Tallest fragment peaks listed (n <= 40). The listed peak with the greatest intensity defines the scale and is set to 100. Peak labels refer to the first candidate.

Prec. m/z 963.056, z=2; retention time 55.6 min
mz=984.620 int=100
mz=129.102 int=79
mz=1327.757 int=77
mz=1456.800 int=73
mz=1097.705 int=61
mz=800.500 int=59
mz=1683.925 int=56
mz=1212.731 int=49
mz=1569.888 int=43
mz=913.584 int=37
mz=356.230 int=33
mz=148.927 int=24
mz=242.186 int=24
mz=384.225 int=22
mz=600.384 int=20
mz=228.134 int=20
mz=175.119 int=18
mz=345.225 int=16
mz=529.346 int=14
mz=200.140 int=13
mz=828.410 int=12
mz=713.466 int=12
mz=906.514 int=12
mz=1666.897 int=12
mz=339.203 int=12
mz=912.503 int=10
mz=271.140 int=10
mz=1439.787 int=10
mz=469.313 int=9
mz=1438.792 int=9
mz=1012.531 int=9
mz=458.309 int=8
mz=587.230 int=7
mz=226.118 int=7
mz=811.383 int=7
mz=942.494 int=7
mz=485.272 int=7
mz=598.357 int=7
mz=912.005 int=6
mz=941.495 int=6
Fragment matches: y1 at 175.119, int(NL-28) at 200.140, int(NL) at 228.134, b2 at 242.186, b3-17 at 339.203, y3 at 345.225, b3 at 356.230, y4 at 458.309, b4 at 469.313, int(KNLE) at 485.272, y5 at 529.346, b5 at 598.357, y6 at 600.384, y7 at 713.466, y8 at 800.500, b7-17 at 811.383, b7 at 828.410, y17^2 at 906.514, y9 at 913.584, b8 at 941.495, b8+i at 942.494, y10 at 984.620, b9 at 1012.531, y11 at 1097.705, y12 at 1212.731, y13 at 1327.757, y14-18 at 1438.792, y14-17 at 1439.787, y14 at 1456.800, y15 at 1569.888, y16-17 at 1666.897, y16 at 1683.925
Match: IKNLEDDIALSLAAIGIR (99%)
Formula: C85H149N23O27
Theoretical neutral mass: 1924.0993 Da
Explained intensity: 84%
Bonds covered: 16 of 17
Residues whose order the peaks leave open: G16-I17

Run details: This one is from Prevotella intermedia ATCC 25611 = DSM 20706. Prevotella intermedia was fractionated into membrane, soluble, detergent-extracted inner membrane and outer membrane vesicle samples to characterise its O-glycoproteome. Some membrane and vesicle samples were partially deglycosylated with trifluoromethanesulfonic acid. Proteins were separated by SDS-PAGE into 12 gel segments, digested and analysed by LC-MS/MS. Recorded for this sample: strain: ATCC 25611. Protease: trypsin. The mass spectrometer was Orbitrap Fusion Lumos.